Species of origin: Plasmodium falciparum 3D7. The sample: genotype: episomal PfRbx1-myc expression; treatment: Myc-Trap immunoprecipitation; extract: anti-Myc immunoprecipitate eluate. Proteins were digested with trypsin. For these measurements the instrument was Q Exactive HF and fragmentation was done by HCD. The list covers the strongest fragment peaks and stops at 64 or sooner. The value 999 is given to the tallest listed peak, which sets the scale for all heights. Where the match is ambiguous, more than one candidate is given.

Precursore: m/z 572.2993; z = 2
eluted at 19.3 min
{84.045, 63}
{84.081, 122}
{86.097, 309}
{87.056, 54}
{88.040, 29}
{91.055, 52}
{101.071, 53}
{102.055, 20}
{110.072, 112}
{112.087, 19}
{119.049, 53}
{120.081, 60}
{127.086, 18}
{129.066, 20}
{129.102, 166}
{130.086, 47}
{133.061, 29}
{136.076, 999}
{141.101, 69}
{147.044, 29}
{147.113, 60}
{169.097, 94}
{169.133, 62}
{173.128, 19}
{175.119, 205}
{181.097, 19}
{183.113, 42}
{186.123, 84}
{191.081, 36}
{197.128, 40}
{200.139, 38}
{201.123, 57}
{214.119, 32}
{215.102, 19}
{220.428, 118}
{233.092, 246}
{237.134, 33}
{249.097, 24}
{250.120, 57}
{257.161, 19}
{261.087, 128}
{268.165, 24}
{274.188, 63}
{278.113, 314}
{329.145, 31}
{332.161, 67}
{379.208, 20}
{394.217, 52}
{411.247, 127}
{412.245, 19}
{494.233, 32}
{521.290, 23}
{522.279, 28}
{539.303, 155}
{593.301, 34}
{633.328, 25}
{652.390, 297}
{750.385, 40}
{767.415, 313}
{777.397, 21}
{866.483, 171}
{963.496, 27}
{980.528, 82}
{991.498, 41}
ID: YNVDIQHVR, high, 99%
Mods: none; Chemical formula: C50H78N16O15; Calculated mass: 1142.5833 Da; Mass error: +0.7 ppm; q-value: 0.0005; Protein match: Rhoptry neck protein 3 (PF3D7_1252100, Q8I4R5); Location: 1318-1326; Observed mass: 1142.584 Da
Fragment ions: 175.119 y1, 274.188 y2, 411.247 y3, 539.303 y4, 652.390 y5, 767.415 y6, 866.483 y7, 980.528 y8, 278.113 b2, 257.161 y2-17, 394.217 y3-17, 522.279 y4-17, 750.385 y6-17, 963.496 y8-17, 261.087 b2-17, 250.120 a2, 186.123 int. NV-28, 214.119 int. NV, 215.102 int. VD, 237.134 int. HV, 329.145 int. NVD, 379.208 int. IQH, 494.233 int. DIQH, 84.045 imm(Q-17), 86.097 imm(L/I), 87.056 imm(N), 88.040 imm(D), 101.071 imm(Q), 110.072 imm(H), 112.087 imm(R-17), 136.076 imm(Y)